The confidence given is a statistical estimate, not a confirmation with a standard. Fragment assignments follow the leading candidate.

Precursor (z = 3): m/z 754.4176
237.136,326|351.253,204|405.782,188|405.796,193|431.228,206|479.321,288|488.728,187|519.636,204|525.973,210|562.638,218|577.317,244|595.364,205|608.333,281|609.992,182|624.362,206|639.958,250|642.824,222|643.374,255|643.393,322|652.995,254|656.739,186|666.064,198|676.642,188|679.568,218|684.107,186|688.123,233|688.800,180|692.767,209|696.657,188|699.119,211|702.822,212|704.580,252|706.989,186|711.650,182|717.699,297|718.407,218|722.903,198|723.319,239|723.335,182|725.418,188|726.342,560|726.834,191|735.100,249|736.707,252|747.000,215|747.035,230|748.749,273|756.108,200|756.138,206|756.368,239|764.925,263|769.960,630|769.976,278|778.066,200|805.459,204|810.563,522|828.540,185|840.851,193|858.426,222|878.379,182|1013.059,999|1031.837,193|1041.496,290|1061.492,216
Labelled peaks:
y7 810.563
y7^2 405.782
y8^2 +F 479.321
y11^2 +VDN 643.393
y14^2 +PGV 769.960
y18^2 1013.059
b2 +HV 237.136
b6 723.335
b13^2 726.342
precursor-NH3^3 748.749
Peptide matches:
1. HVEELDPGVVDNFPLLKALR, 90%
Modified residues: none | Molecular formula: C103H165N27O30 | Calculated monoisotopic mass: 2260.2216 Da | Error: +4.2 ppm | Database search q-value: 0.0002 | Taxon: Mus musculus | Neutral mass: 2260.231 Da | Residues whose order the peaks leave open: H1-V2, E3-D6, P7-V9, V10-N12, P14-R20

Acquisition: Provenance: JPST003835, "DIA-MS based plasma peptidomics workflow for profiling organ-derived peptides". The sample was prepared from Mus musculus. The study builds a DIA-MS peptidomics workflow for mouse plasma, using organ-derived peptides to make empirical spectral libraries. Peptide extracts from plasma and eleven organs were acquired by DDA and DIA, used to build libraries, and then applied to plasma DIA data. Recorded for this sample: material: liver; extract: endogenous peptide extract. The samples were not digested with a protease. The measurements were made on timsTOF HT.